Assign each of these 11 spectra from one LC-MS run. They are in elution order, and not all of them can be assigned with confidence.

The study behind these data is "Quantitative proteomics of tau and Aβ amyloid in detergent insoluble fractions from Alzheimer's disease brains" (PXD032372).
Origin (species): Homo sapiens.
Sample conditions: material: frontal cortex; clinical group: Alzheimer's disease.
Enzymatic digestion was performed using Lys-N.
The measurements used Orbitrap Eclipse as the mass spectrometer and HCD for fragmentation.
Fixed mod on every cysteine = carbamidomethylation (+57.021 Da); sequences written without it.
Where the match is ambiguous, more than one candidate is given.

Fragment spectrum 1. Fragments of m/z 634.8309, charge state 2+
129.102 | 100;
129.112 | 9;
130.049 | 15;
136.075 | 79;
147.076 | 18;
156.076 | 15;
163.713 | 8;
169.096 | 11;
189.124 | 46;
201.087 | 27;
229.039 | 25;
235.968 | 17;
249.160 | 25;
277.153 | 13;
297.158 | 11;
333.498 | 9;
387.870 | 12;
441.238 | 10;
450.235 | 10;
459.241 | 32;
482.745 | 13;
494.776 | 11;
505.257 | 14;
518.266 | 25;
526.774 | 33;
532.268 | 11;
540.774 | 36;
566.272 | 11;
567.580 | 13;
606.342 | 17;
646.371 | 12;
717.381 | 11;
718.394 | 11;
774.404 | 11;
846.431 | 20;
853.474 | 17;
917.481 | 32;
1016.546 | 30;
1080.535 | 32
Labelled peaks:
immonium Y	136.075
y2	189.124
b9++	540.774
b8	917.481
b8++	459.241
b9	1080.535
b9-CH4SO	1016.546
int. M(ox)KEI	518.266
b7	846.431
b8-CH4SO	853.474
b5	646.371
b9-NH3++	532.268
b8-H2O++	450.235
Peptide: KM(ox)KEIAEAYLG
Confidence: moderate, 70%
Other possibilities: KLKEM(ox)AEAYLG [very low, 20%]
Another sequence also explains some of the peaks.

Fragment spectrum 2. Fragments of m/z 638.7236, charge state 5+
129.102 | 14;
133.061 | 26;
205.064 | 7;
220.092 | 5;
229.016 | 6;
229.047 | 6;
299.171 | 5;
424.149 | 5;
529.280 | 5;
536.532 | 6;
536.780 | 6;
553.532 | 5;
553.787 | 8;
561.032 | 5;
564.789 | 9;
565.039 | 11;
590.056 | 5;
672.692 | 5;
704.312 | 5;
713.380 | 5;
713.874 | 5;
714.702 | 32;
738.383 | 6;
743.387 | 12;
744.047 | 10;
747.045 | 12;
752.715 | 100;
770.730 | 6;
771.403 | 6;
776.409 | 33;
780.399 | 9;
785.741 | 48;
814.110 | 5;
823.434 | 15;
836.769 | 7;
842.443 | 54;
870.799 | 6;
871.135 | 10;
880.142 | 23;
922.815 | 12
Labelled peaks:
b19+++	752.715
b22+++	842.443
b20+++	785.741
b18+++	714.702
y1	133.061
b23+++	880.142
b21+++	823.434
b24+++	922.815
int. M(ox)G	205.064
y8-CH4SO	771.403
int. GLQ	299.171
y2	220.092
y4	424.149
Peptide: KAQQNRRGFSEEQLRQGQNVIGLQM(ox)GSN
Confidence: high, 90%
Other possibilities: none found

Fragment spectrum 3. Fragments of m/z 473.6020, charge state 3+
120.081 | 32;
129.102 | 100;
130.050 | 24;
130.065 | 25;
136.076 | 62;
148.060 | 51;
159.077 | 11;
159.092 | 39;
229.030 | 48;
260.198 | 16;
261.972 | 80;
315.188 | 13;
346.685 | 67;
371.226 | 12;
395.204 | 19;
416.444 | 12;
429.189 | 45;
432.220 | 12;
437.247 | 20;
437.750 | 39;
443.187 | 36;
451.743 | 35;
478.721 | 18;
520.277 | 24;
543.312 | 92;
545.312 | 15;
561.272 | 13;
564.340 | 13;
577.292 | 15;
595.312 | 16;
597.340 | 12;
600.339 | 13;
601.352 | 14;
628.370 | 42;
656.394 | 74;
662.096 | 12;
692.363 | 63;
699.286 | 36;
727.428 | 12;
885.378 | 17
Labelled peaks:
b5	543.312
b6	656.394
y6++	346.685
y6	692.363
y2	260.198
y5	595.312
y5-H2O	577.292
int. PSTM(ox)K	561.272
b3	371.226
b7	727.428
Peptide: KEITALAPSTM(ox)KI
Confidence: very high, 99%
Other possibilities: none found

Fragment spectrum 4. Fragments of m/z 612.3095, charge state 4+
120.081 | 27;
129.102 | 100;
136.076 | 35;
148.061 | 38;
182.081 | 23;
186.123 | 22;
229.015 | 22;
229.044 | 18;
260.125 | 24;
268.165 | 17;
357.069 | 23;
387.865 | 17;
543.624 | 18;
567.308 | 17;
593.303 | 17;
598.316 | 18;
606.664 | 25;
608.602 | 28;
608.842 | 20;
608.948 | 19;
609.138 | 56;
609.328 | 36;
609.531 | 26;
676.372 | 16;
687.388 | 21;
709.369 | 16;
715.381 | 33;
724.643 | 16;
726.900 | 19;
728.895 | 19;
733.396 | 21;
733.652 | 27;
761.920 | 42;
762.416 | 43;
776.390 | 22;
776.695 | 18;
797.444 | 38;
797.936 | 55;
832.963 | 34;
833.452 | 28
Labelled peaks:
b14++ iso1	762.416
b14++	761.920
y1	148.061
b15++	797.444
b16++	832.963
immonium F	120.081
Peptide: KVKVFSVRGTSFDAAATSGGSASSE
Confidence: low, 60%
Other possibilities: none found

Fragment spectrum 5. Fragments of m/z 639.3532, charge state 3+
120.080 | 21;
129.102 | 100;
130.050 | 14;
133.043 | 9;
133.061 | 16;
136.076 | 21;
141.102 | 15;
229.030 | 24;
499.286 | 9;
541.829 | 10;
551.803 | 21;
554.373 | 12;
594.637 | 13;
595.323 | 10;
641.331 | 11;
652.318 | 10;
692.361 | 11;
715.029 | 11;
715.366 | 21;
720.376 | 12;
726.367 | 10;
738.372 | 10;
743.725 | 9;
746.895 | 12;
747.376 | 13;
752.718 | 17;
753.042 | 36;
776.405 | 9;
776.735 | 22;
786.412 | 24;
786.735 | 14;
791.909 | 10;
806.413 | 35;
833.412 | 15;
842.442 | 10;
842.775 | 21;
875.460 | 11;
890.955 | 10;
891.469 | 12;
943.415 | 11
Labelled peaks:
y7	806.413
immonium F	120.080
b6	554.373
y5	652.318
b10++	499.286
Peptide: KGGVVLKEDALPGQKTEF
Confidence: low, 60%
Other possibilities: none found

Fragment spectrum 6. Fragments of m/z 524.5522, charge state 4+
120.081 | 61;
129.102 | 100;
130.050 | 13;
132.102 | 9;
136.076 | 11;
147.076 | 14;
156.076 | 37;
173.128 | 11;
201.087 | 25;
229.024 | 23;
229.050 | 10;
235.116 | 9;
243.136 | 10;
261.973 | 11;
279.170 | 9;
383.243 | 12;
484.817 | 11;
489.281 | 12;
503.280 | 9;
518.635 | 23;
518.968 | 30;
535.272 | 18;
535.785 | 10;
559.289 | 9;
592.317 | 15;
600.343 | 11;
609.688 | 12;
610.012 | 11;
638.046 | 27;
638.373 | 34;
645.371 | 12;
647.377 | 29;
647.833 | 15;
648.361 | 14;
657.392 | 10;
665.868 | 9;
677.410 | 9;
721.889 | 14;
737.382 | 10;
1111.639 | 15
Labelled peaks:
immonium F	120.081
y1	156.076
b18+++	647.377
b17+++	609.688
y7++	383.243
y9-H2O++	503.280
b12++	665.868
Peptide: KVRAGRGFSLEELRVAGIH
Confidence: low, 60%
Other possibilities: none found

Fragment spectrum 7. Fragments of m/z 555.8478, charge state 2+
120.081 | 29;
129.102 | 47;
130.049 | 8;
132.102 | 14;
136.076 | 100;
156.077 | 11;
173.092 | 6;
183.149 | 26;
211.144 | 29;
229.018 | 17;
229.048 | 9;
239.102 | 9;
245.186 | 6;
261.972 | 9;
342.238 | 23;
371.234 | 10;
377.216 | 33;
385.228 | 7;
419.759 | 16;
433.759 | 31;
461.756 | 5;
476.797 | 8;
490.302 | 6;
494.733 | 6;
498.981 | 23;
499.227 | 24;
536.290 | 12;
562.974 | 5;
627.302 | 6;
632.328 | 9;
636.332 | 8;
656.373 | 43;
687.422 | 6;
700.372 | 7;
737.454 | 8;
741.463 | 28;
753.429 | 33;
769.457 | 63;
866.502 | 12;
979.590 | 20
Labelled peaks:
b6	769.457
b5	656.373
b7++	433.759
a6	741.463
y3	342.238
b8	979.590
y1	132.102
b7	866.502
b6++	385.228
y2	245.186
b8++	490.302
Peptide: KRLEEIPLI
Confidence: high, 90%
Other possibilities: none found

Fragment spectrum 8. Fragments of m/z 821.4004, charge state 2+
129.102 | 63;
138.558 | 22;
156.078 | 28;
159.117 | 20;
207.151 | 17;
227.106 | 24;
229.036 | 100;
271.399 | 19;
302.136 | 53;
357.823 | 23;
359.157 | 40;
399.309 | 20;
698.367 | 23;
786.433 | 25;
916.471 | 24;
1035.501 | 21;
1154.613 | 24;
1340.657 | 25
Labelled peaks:
y3	302.136
y4	359.157
b13	1340.657
b11	1154.613
Peptide: KVDTNAPDLSLEGPEG
Confidence: low, 60%
Other possibilities: none found

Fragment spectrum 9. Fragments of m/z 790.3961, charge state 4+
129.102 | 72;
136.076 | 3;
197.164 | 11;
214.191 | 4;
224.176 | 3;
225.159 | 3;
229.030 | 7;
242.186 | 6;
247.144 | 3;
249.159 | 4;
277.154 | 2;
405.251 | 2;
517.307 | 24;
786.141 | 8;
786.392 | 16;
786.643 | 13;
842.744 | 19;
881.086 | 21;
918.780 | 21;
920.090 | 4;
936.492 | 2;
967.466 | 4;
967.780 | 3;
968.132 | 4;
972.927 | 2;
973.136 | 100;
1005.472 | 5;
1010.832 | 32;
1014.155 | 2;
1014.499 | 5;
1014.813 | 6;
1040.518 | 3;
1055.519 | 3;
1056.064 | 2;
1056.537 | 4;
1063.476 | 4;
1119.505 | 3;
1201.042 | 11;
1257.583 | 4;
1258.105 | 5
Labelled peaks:
y24+++	973.136
y25+++	1010.832
y5	517.307
y22+++	881.086
y23+++	918.780
y21+++	842.744
prec-NH3++++ iso1	786.392
prec-NH3++++ iso2	786.643
prec-NH3++++	786.141
b2	242.186
int. IY-CO	249.159
a2	214.191
b2-NH3	225.159
immonium Y	136.076
b2-H2O	224.176
y9	1055.519
y17-NH3++	1040.518
b3	405.251
int. IY	277.154
Peptide: KIYIDSNNNPERFLRENPYYDSRVVG
Confidence: high, 90%
Other possibilities: none found

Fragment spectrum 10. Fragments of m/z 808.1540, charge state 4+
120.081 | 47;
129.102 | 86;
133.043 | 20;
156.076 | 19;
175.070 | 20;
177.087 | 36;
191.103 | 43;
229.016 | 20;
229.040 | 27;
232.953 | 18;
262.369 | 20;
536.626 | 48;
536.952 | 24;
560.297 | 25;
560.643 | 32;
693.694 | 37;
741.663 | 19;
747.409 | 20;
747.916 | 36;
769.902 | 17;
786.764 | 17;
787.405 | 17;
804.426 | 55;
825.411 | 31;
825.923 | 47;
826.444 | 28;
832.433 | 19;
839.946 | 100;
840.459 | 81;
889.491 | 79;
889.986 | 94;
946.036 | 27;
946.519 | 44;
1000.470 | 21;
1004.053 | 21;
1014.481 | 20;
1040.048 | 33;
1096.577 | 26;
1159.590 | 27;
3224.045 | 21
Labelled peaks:
b16++	839.946
b17++ iso1	889.986
b2++	129.102
b17++	889.491
b15++	804.426
b15+++	536.626
y2	191.103
b18++	946.036
b16+++	560.297
b14++	747.409
immonium C(cam)	133.043
Peptide: KKPRPTRAEGSDVANAVLDGADCIMLSGETA
Confidence: low, 60%
Other possibilities: none found

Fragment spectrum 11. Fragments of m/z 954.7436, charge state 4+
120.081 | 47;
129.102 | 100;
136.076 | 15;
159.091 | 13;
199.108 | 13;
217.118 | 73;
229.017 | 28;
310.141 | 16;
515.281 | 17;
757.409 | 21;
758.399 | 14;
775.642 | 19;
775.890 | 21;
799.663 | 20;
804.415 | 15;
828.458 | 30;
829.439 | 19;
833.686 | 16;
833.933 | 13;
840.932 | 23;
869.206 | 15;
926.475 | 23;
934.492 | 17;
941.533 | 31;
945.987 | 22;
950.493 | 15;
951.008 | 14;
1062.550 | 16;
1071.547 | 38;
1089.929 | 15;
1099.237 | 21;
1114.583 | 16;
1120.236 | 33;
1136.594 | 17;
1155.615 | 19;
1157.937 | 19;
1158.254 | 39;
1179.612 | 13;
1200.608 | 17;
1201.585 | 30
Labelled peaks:
y2	217.118
immonium F	120.081
b30+++	1120.236
b9	941.533
b8	828.458
b7	757.409
b31+++	1157.937
b11	1155.615
b5	515.281
b32+++	1200.608
prec-NH3++++	950.493
b2-NH3	199.108
Peptide: KSLADELALVDVLEDKLKGEM(ox)M(ox)DLQHGSLFLQTP
Confidence: low, 60%
Other possibilities: none found